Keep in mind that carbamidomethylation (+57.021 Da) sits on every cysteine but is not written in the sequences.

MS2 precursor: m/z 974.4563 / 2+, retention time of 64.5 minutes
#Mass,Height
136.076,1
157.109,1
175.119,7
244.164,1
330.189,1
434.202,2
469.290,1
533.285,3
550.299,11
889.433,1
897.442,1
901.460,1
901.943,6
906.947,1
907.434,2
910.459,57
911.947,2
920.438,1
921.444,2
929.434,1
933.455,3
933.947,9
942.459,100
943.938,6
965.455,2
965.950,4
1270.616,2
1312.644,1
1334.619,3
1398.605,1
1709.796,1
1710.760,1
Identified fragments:
942.46: parent-CH4SO 2+
550.30: y(4)
175.12: y(1)
965.95: parent-NH3 2+
1334.62: b(12)-CH4SO
434.20: y(3)-NH3
965.46: parent-H2O 2+
157.11: y(1)-H2O
1398.61: b(12)
1709.80: b(15)-CH4SO
Rank 1: RGM(+15.99)SIM(+15.99)NSFINDVFER
Estimated confidence: 0.60
Lower-ranked matches: none

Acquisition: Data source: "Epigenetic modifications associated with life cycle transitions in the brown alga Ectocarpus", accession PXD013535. The analysed material came from Ectocarpus siliculosus. Cleavage enzyme: trypsin. Instrument: Q Exactive HF-X; fragmentation: HCD.